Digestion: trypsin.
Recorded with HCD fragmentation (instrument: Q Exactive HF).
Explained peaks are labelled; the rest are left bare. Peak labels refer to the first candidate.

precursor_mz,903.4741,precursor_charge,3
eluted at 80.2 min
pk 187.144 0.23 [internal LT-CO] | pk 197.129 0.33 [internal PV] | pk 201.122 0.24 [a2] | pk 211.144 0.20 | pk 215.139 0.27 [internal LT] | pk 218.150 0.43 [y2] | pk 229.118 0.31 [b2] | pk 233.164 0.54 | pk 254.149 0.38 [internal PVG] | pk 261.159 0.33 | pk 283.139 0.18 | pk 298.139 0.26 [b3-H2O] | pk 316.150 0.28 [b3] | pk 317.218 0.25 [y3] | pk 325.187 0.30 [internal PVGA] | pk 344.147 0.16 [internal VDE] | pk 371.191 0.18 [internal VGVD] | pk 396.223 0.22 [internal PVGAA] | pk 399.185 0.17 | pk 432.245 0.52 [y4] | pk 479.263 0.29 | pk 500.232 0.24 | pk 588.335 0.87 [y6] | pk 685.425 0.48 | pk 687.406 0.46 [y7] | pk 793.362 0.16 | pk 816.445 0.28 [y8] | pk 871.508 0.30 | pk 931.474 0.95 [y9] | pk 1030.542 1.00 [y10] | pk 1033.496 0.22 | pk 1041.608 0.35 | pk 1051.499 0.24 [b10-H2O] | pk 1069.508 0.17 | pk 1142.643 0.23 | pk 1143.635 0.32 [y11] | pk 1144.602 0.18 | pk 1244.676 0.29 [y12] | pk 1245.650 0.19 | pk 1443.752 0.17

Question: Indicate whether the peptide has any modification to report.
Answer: No, none.

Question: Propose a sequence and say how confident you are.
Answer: LDSLTTSFGFPVGAATLVDEVGVDVAK
Probability correct: 99%

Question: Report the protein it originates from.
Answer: Trifunctional enzyme subunit alpha, mitochondrial (HADHA, P40939), residues 571 to 597.